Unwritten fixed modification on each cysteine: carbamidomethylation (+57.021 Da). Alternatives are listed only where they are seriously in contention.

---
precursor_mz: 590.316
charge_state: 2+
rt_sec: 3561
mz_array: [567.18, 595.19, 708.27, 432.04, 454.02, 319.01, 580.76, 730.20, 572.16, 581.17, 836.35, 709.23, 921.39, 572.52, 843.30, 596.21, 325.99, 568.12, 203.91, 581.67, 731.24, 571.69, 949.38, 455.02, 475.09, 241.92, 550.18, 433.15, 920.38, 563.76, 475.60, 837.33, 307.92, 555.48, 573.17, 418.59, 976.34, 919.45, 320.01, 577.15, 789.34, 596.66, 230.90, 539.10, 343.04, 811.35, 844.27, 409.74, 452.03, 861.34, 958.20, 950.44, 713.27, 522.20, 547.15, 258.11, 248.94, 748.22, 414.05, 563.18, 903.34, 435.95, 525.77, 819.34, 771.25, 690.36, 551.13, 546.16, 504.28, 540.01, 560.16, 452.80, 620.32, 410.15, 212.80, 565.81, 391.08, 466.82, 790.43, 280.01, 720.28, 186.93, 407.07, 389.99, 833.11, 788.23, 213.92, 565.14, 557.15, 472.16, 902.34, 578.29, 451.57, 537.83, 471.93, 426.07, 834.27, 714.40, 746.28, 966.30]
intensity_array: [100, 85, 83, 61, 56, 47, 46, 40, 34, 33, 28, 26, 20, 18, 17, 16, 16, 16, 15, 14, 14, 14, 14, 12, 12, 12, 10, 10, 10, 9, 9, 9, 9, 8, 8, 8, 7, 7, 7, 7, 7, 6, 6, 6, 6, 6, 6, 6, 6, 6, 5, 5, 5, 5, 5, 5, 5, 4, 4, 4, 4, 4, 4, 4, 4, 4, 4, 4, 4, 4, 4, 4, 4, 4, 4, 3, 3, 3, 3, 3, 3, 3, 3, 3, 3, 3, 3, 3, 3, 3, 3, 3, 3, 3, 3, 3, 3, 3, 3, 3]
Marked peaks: y2 +GK at 203.91, y3 +D at 319.01, y4 +L at 432.04, y5 +Y at 595.19, y6 +L at 708.27, y7 +Q at 836.35, y8 +L at 949.38, y8^2 at 475.09, b2 +ET at 230.90, b4 +LQ at 472.16, b6 +LY at 748.22, b7 +L at 861.34, b8 +D at 976.34, y2-17 at 186.93, y4-18 at 414.05, y5-18 at 577.15, b3-18 at 325.99, b4-18 at 454.02, b5-18 at 567.18, b6-18 at 730.20, b7-18 at 843.30, precursor-18^2 at 581.17, y4 M+1 at 433.15, y5-18 M+1 at 578.29, y5 M+1 at 596.21, y6 M+1 at 709.23, y7 M+1 at 837.33, y8 M+1 at 950.44
Call: ETLQLYLDGK, very high, 99%
Modified residues: none | Chemical formula: C53H86N12O18 | Calculated monoisotopic mass: 1178.6183 Da | Bond coverage: 7 of 9 | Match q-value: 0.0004 | Stretches of unproven order: E1-T2, G9-K10

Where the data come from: Sample organism: Rhizobium cf. leguminosarum. Recorded for this sample: material: whole cell lysate; treatment: sulfoquinovose. Digest: trypsin. Instrument: LTQ Orbitrap Elite (fragmentation by CID). Expect fragment mass errors of up to 0.5 m/z.